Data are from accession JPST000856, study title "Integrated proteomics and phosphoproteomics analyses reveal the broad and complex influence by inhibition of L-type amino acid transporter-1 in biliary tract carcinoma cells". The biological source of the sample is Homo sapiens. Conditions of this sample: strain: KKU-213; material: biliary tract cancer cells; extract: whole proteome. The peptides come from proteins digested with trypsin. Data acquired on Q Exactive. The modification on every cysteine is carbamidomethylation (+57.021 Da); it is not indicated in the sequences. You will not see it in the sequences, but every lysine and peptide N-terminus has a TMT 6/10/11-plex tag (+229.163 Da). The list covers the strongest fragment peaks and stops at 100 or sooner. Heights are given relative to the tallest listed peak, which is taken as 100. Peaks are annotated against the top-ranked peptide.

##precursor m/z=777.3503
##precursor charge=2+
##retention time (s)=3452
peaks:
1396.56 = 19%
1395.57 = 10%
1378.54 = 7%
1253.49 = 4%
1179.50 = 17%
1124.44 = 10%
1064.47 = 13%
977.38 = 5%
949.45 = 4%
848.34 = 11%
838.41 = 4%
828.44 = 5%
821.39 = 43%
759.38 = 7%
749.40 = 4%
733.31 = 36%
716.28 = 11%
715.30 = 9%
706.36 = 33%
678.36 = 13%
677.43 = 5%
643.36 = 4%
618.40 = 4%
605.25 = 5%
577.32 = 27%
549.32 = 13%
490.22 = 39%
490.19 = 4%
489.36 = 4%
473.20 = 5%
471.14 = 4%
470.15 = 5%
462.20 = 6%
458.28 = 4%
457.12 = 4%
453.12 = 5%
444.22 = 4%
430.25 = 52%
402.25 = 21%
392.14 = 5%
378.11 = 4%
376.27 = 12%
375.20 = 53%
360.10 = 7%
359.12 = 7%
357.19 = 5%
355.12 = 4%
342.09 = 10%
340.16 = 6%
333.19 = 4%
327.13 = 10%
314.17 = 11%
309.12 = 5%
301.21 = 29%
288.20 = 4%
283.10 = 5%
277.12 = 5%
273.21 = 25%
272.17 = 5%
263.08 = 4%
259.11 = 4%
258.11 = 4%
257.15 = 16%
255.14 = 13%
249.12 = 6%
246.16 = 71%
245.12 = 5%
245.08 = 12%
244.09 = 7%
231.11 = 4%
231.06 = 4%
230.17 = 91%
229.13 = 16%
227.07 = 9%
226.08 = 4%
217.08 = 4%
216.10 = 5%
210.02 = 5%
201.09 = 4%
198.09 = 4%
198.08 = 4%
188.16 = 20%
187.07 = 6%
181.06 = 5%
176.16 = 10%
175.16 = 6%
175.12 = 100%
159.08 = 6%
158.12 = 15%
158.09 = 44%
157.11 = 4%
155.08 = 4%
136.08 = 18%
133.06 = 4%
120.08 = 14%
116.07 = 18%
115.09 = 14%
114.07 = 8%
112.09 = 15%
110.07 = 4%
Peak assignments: 175.12: y1, 246.16: y2, 375.20: y3, 490.22: y4, 605.25: y5, 733.31: y6, 848.34: y7, 977.38: y8, 1124.44: y9, 1253.49: y10, 301.21: b1, 430.25: b2, 577.32: b3, 706.36: b4, 821.39: b5, 949.45: b6, 1064.47: b7, 1179.50: b8, 157.11: y1-H2O, 158.09: y1-NH3, 229.13: y2-NH3, 357.19: y3-H2O, 473.20: y4-NH3, 715.30: y6-H2O, 716.28: y6-NH3, 273.21: a1, 402.25: a2, 549.32: a3, 678.36: a4, 201.09: EA internal, 216.10: DQ-CO internal, 217.08: ED-CO internal, 227.07: ED-H2O internal, 231.06: DD internal, 244.09: DQ internal, 245.08: ED internal, 249.12: EF-CO internal, 259.11: EF-H2O internal, 277.12: EF internal, 342.09: DDE-H2O internal, 359.12: DQD internal, 360.10: DDE internal, 392.14: FED internal, 112.09: imm. R-NH3, 120.08: imm. F, 230.17: cleaved tag
Rank 1: AEFEDQDDEAR, very strong
Elemental formula: C61[13C]4H97N16[15N]O27
Explained intensity: 71%
Backbone bonds with an ion: 10 of 10
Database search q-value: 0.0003
Protein match: Ribosome biogenesis protein BMS1 homolog (BMS1, Q14692)
Protein positions: 864-874
Precursor neutral mass: 1552.686 Da
Order not shown by the fragments: none